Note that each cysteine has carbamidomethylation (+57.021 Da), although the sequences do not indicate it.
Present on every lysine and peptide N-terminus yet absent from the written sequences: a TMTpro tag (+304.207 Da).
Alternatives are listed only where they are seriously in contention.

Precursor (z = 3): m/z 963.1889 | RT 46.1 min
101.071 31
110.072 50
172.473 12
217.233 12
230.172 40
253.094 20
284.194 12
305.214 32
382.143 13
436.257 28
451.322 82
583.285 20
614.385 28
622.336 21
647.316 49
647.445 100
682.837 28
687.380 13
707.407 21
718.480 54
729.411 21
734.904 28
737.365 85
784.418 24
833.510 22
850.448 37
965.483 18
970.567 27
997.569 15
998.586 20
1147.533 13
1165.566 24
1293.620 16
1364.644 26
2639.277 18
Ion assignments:
- y3, 647.445
- b3, 737.365
- y1, 451.322
- y4, 718.480
- H immonium, 110.072
- b4, 850.448
- whole tag, 305.214
- Q immonium, 101.071
- b1, 436.257
- y6, 970.567
- b7, 1165.566
- y5, 833.510
- b2, 622.336
- internal HD, 253.094
- b8, 1293.620
First choice: MWDLNSNQAIQIAQHDAPVK
Est. probability: 0.99
Mods: only the fixed ones | Calculated mass: 2886.5307 Da | Error: +4.9 ppm | Intensity explained: 59% | Order not shown by the fragments: N5-N7, A9-Q14, P18-V19

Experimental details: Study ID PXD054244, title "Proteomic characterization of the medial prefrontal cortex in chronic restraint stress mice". The biological source of the sample is Mus musculus. Recorded for this sample: material: medial prefrontal cortex. The digestion used trypsin. The mass spectrometer was Orbitrap Fusion Lumos.